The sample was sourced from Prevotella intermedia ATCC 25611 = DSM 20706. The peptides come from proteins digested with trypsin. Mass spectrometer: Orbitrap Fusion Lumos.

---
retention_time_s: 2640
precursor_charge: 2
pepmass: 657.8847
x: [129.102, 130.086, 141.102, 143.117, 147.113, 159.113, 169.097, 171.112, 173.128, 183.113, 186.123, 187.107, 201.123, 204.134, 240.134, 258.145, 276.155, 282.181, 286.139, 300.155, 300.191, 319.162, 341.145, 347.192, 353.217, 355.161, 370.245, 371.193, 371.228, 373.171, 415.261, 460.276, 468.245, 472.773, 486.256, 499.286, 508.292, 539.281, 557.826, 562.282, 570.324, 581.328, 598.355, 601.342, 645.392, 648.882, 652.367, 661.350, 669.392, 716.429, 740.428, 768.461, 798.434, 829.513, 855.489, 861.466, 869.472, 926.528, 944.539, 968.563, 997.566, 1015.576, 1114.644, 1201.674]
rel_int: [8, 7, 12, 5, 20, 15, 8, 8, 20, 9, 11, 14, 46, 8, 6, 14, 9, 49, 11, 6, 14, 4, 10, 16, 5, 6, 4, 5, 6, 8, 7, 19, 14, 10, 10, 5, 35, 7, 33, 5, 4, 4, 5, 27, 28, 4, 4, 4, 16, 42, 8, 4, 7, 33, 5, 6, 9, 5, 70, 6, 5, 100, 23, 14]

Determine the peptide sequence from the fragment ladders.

The precursor at m/z 657.8847, charge 2+, has a neutral mass of 1313.755 Da.

y ladder from the C-terminus, baseline water + proton = 19.018:
y1 147.113: +128.095 = K
y2 276.155: +129.042 = E
y3 347.192: +71.037 = A
y4 460.276: +113.084 = L/I
y5 645.392: +185.116 = K(+57.02)
y6 716.429: +71.037 = A
y7 829.513: +113.084 = L/I
y8 944.539: +115.026 = D
y9 1015.576: +71.037 = A
y10 1114.644: +99.068 = V
y11 1201.674: +87.030 = S
Delta (MH+ - last y): 113.09 = L/I

b ladder from the N-terminus, baseline proton = 1.007:
b2 201.123: +200.116 = possibly L/I + S, or T + V (order not shown)
b3 300.191: +99.068 = V
b4 371.228: +71.037 = A
b5 486.256: +115.028 = D
b 855.489: +369.233 = a stretch of undetermined residues

The spectrum matches LSVADLAK[+57.0215]LAEK, whose calculated mass is 1313.755 Da. The mass differences alone cannot distinguish L from I.

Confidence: probable, 90%
Peak labels: 1015.576: y9; 944.539: y8; 282.181: b3-18; 201.123: b2; 716.429: y6; 508.292: y9^2; 557.826: y10^2; 829.513: y7; 645.392: y5; 601.342: y11^2; 1114.644: y10; 147.113: y1; 173.128: a2; 460.276: y4; 347.192: y3; 159.113: internal SV-28; 258.145: y2-18; 468.245: b5-18; 1201.674: y11; 300.191: b3; 187.107: internal SV; 286.139: internal VAD; 472.773: y8^2; 486.256: b5; 276.155: y2; 183.113: b2-18; 171.112: internal VA; 129.102: y1-18; 373.171: internal SVAD; 169.097: internal SV-18; 130.086: y1-17; 415.261: y7^2; 300.155: internal ADL; 371.228: b4; 353.217: b4-18; 143.117: internal VA-28; 499.286: y9-18^2; 926.528: y8-18; 855.489: b8; 997.566: y9-18; 371.193: internal ADLA; 370.245: internal LAK[+57.0215]; 581.328: b6-18; 652.367: b7-18; 648.882: p-18^2